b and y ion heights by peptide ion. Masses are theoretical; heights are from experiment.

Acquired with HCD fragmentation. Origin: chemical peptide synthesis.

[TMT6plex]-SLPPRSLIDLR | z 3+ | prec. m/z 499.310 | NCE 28
175.119 30 y1
288.203 580 y2
390.750 20 b5²⁺
430.286 30 b2
604.864 1000 b9²⁺
661.406 20 b10²⁺

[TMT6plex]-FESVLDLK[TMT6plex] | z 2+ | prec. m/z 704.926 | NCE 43
376.276 550 y1
377.239 430 b1
489.360 1000 y2
506.281 570 b2
593.313 640 b3
604.387 270 y3
692.382 340 b4
717.471 200 y4
805.466 160 b5
816.539 60 y5
903.571 100 y6
920.493 560 b6
1032.614 60 y7
1033.577 80 b7

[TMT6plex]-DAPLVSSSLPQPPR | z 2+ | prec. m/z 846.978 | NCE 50
175.119 200 y1
272.172 60 y2
345.197 1000 b1
369.224 160 y3
416.234 310 b2
497.283 10 y4
513.287 150 b3
594.336 70 y5
626.371 270 b4
707.420 10 y6
725.440 70 b5
794.452 30 y7
812.472 20 b6
881.484 30 y8
899.504 10 b7
968.516 40 y9
986.536 10 b8
1348.758 10 y13

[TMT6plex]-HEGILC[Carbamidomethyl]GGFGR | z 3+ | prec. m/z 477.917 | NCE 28
175.119 30 y1
232.140 50 y2
247.130 10 y5²⁺
248.639 60 b2²⁺
277.150 430 b3²⁺
327.145 300 y6²⁺
333.692 480 b4²⁺
367.229 110 b1
379.209 50 y3
383.687 140 y7²⁺
390.234 200 b5²⁺
436.230 160 y4
470.250 80 b6²⁺
493.252 930 y5
496.272 70 b2
498.760 20 b7²⁺
527.271 10 b8²⁺
553.293 550 b3
653.282 1000 y6
666.377 720 b4
766.366 300 y7
779.461 190 b5
879.451 10 y8

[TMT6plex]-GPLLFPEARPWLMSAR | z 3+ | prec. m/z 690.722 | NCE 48
175.119 620 y1
246.156 90 y2
287.192 490 b1
333.188 80 y3
384.244 120 b2
430.726 20 y7²⁺
464.229 100 y4
497.328 1000 b3
544.295 110 y9²⁺
577.313 140 y5
605.861 30 b9²⁺
610.413 640 b4
657.343 30 y11²⁺
730.877 10 y12²⁺
757.481 200 b5
763.392 90 y6
787.419 10 y13²⁺
860.445 330 y7
983.576 20 b7